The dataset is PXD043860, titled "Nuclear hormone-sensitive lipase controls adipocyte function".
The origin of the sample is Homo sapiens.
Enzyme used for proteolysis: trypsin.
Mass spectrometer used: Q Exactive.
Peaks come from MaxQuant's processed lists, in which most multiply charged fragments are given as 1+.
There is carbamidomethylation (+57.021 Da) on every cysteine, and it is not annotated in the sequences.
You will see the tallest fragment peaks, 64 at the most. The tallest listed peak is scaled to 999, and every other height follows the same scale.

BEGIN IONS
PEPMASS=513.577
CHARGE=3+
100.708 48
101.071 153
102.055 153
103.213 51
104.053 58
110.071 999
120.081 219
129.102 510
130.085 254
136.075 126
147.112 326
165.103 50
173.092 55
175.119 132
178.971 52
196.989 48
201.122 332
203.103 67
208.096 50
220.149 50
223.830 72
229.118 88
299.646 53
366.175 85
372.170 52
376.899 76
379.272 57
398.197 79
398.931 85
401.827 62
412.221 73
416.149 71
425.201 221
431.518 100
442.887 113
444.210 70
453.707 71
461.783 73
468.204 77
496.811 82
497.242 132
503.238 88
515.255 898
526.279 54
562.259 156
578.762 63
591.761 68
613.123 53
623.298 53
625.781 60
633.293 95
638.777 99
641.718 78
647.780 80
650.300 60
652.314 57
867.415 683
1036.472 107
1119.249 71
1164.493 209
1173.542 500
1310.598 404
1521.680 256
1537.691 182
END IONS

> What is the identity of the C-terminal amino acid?
K, lysine.

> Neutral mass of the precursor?
It is 1537.709 Da, since (m/z − 1.00728) × 3 gives that value.

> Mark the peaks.
110.071 immonium H, 129.102 y1-H2O, 1173.542 y9, 1310.598 y10, 201.122 a2, 147.112 y1, 130.085 y1-NH3, 425.201 y3, 120.081 immonium F, 562.259 y4, 102.055 immonium E, 101.071 immonium Q, 136.075 immonium Y, 1036.472 y8, 633.293 y5, 503.238 b4, 229.118 b2, 366.175 b3, 453.707 b7++, 578.762 y9-NH3++, 650.300 b5, 372.170 y6-H2O++

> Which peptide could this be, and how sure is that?
VEHHFQQAHYDK [99%]

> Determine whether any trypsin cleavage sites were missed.
Zero missed sites.